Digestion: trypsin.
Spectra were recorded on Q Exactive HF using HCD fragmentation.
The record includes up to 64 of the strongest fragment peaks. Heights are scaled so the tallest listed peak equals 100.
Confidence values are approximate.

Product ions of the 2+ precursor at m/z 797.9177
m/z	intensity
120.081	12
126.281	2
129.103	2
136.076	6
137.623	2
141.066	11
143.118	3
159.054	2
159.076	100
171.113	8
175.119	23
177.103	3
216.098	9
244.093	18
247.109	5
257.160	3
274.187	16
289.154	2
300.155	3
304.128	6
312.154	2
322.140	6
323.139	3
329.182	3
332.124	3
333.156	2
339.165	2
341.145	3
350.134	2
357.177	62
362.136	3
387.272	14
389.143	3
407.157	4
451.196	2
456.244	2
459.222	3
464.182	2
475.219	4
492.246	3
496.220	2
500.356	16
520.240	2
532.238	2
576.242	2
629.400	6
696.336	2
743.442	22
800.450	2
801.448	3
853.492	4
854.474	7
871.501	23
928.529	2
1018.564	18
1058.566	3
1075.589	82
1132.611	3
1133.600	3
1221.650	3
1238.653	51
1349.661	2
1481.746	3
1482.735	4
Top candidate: LGE(cam)YGFQNELIVR
Confidence: 80%
Could also be: (cam)-LGEYGFQNELIVR - 10%
Too few site-determining ions to place the modification firmly.
Identified fragments (best match):
120.081	imm. F
136.076	imm. Y
143.118	a2
171.113	b2
175.119	y1
216.098	int GE(cam)-CO
244.093	int GE(cam)
257.160	y2-NH3
274.187	y2
322.140	int E(cam)Y-CO
329.182	a3
332.124	int E(cam)Y-H2O
333.156	int GFQ
339.165	b3-H2O
350.134	int E(cam)Y
357.177	b3
387.272	y3
389.143	int GE(cam)Y-H2O
407.157	int GE(cam)Y
492.246	a4
496.220	int YGFQ
500.356	y4
520.240	b4
629.400	y5
743.442	y6
853.492	y7-H2O
854.474	y7-NH3
871.501	y7
1018.564	y8
1058.566	y9-NH3
1075.589	y9
1238.653	y10
1481.746	y12